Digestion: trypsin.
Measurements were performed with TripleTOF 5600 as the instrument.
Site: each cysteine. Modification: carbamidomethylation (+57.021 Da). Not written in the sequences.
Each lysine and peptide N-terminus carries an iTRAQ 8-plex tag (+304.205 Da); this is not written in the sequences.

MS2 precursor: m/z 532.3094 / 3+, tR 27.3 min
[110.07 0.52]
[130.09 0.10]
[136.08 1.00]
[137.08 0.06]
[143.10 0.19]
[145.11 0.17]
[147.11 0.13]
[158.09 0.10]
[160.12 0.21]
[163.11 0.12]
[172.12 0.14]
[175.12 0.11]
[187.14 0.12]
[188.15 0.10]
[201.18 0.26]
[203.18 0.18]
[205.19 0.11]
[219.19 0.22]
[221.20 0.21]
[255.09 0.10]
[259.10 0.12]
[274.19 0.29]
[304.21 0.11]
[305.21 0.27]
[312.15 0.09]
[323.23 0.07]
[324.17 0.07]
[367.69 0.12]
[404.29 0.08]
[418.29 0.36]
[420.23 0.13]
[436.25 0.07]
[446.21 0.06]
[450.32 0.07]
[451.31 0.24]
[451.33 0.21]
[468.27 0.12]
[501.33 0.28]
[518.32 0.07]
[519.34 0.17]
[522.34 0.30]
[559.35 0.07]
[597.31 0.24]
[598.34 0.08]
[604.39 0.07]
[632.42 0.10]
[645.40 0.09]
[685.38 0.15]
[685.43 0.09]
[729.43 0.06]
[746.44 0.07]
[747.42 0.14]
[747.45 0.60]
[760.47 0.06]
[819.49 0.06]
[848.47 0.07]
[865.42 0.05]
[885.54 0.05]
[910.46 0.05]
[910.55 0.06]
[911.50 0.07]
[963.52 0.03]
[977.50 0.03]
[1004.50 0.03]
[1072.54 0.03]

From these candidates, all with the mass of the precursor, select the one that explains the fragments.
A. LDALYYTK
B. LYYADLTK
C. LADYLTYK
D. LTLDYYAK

D

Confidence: high, 99%
Peak identities:
mz,ion
451.31,y1
522.34,y2
685.43,y3
848.47,y4
963.52,y5
418.29,b1
519.34,b2
632.42,b3
747.45,b4
501.33,b2-H2O
729.43,b4-H2O
136.08,imm(Y)
137.08,imm(Y) iso1